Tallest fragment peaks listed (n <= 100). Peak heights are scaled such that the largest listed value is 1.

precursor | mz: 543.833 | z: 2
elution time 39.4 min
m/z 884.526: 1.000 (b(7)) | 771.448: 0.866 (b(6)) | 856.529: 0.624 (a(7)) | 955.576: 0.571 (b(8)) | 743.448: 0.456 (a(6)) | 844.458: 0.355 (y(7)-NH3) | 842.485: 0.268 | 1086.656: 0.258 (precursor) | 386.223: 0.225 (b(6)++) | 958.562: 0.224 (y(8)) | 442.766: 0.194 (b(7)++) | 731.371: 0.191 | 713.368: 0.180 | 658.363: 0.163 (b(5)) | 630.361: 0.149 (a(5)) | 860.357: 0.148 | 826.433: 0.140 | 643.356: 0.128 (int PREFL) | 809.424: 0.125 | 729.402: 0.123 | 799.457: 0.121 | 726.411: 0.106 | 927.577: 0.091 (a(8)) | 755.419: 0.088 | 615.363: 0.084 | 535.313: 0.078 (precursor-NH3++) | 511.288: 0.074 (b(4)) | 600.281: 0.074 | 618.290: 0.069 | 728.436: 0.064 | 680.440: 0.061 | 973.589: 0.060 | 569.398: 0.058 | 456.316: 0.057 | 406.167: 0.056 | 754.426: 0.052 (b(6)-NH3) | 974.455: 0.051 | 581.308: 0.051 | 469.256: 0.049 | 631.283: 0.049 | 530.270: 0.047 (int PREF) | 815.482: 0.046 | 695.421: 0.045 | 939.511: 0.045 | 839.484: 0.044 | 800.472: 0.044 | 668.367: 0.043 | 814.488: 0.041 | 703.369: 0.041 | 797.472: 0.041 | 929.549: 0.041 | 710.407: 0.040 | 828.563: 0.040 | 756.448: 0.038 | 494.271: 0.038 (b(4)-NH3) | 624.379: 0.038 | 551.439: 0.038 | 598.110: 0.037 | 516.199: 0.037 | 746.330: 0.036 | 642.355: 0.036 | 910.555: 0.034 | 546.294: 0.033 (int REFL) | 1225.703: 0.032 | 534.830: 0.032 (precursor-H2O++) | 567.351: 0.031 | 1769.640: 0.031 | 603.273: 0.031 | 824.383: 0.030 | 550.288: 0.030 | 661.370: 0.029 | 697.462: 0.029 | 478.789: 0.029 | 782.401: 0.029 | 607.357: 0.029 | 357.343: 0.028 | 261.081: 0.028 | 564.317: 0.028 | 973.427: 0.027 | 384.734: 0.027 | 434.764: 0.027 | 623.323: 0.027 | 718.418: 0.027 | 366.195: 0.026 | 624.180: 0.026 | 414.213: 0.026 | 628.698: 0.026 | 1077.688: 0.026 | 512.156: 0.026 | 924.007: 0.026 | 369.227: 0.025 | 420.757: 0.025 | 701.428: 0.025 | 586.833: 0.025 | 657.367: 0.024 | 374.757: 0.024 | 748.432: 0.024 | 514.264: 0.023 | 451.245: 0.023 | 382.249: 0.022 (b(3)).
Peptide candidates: {"KPREFLIAL": 0.99}
Chemical formula: C52H87N13O12; Calculated monoisotopic mass: 1085.6597 Da; Bond coverage: 7 of 8; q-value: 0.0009; Source protein: DnaJ homolog subfamily C member 13 (DNAJC13, O75165)

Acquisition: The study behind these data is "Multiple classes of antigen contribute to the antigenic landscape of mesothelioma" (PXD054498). Sample species: Homo sapiens. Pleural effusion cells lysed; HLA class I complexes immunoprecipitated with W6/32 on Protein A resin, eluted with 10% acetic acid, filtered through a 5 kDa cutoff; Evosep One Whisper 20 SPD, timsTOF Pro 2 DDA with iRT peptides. Recorded for this sample: material: pleural effusion cells; clinical group: epithelioid malignant pleural mesothelioma; extract: HLA class I peptides (W6/32 immunoprecipitation). The peptides were analyzed without enzymatic digestion. Instrument = Bruker Daltonics timsTOF series.